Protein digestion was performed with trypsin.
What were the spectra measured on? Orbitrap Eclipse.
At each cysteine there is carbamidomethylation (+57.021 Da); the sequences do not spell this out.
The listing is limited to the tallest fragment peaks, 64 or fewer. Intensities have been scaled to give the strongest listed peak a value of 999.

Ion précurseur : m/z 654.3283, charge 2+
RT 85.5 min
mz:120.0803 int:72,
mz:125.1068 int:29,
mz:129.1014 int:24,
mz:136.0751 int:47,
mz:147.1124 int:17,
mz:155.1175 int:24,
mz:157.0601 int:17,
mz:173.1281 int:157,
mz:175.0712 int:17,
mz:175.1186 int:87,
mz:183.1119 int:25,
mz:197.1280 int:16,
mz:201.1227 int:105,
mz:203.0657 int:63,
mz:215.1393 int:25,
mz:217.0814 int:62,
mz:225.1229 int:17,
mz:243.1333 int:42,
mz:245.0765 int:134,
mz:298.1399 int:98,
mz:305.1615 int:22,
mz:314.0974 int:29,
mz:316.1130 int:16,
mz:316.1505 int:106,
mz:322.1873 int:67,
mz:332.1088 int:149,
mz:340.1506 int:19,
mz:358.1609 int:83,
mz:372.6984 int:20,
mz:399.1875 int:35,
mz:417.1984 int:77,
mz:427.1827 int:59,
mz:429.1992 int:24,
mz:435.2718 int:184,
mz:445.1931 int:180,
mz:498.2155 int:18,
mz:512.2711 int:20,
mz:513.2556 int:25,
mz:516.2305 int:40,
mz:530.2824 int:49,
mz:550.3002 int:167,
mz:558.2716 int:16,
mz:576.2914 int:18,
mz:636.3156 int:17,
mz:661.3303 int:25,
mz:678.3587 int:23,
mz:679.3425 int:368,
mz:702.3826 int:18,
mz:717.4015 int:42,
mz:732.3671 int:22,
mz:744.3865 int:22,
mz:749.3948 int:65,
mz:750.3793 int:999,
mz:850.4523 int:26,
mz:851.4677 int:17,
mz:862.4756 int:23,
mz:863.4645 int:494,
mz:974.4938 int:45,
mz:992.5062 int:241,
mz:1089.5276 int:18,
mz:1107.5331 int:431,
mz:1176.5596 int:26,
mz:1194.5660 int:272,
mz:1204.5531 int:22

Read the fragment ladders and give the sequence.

Precursor m/z 654.3283, charge 2+, neutral mass 1306.642 Da.

y series | from C-terminus | start H2O + H+ (19.018):
y1 175.1186: +156.1008 = R
y2 322.1873: +147.0687 = F
y3 435.2718: +113.0845 = L/I
y4 550.3002: +115.0284 = maybe D
y5 679.3425: +129.0423 = E
y6 750.3793: +71.0368 = A
y7 863.4645: +113.0852 = L/I
y8 992.5062: +129.0417 = E
y9 1107.5331: +115.0269 = D
y10 1194.5660: +87.0329 = S
What remains between the final y ion and the whole peptide (MH+)? 113.08 = L/I

Start at 1.007 (a proton) and follow the b series from the N-terminus:
b2 201.1227: +200.1154 = a gap that could be L/I + S, or T + V
b3 316.1505: +115.0278 = D
b4 445.1931: +129.0426 = E
b5 558.2716: +113.0785 = L/I

Together the steps give LSDELAE<gap 115.0284>LFR, with each open stretch written as its mass. L is written for L/I.

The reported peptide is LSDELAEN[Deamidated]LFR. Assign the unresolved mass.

Gap 115.0284 -> N[Deamidated] (115.027)
Peptide mass: 1306.640 Da (calculated).

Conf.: 0.99
Matched peaks:
* 175.12 = y1
* 322.19 = y2
* 435.27 = y3
* 550.30 = y4
* 679.34 = y5
* 750.38 = y6
* 863.46 = y7
* 992.51 = y8
* 1107.53 = y9
* 1194.57 = y10
* 201.12 = b2
* 316.15 = b3
* 445.19 = b4
* 558.27 = b5
* 305.16 = y2-NH3
* 661.33 = y5-H2O
* 732.37 = y6-H2O
* 974.49 = y8-H2O
* 1089.53 = y9-H2O
* 1176.56 = y10-H2O
* 183.11 = b2-H2O
* 298.14 = b3-H2O
* 427.18 = b4-H2O
* 173.13 = a2
* 417.20 = a4
* 530.28 = a5
* 175.07 = int. SD-CO
* 203.07 = int. SD
* 215.14 = int. EL-CO
* 217.08 = int. DE-CO
* 225.12 = int. EL-H2O
* 243.13 = int. EL
* 245.08 = int. DE
* 314.10 = int. SDE-H2O
* 316.11 = int. AEN[Deamidated]
* 332.11 = int. SDE
* 340.15 = int. DEL-H2O
* 358.16 = int. DEL
* 429.20 = int. DELA
* 120.08 = imm(F)